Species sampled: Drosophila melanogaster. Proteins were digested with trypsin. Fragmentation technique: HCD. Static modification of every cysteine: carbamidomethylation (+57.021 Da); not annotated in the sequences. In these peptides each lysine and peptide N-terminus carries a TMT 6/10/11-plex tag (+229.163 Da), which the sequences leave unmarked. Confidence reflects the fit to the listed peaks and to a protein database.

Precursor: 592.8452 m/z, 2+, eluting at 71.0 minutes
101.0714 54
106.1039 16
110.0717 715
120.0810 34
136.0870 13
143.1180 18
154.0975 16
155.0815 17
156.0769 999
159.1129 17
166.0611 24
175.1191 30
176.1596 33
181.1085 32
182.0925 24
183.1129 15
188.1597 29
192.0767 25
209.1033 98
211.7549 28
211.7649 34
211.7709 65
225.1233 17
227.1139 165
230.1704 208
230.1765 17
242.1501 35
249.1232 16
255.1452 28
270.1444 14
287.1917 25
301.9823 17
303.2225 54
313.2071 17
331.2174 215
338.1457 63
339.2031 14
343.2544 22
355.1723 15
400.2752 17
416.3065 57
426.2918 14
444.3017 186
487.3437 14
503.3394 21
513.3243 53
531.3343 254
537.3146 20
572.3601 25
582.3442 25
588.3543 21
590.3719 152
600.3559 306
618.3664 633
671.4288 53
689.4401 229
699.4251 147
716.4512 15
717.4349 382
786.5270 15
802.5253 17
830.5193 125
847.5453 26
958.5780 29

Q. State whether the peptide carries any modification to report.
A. No modifications to list.

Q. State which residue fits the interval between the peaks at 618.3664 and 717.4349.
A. The distance between the peaks is 99.0685, which fits the residue mass of valine (V), 99.0684.

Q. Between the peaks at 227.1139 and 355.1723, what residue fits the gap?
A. The separation is 128.0584, consistent with glutamine (Q) at residue mass 128.0586.

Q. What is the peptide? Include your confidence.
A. TISSVLQAH
Certainty: 99%

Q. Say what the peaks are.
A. imm(Q) = 101.0714; imm(H) = 110.0717; y1 = 156.0769; y2-H2O = 209.1033; y2 = 227.1139; tag ion = 230.1704; int. LQ = 242.1501; a1 = 303.2225; b1 = 331.2174; y3-NH3 = 338.1457; y3 = 355.1723; a2 = 416.3065; b2-H2O = 426.2918; b2 = 444.3017; a3 = 503.3394; b3-H2O = 513.3243; b3 = 531.3343; a4 = 590.3719; b4-H2O = 600.3559; b4 = 618.3664; a5 = 689.4401; b5-H2O = 699.4251; b5 = 717.4349; a6 = 802.5253; b6 = 830.5193; b7 = 958.5780

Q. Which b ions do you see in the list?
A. b1, b2, b3, b4, b5, b6 and b7.

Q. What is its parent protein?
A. DREF transcription factor (Dref, O96083), residues 518 to 526.

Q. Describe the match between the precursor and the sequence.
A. Against the calculated m/z of 592.8455, the error is -0.4 ppm.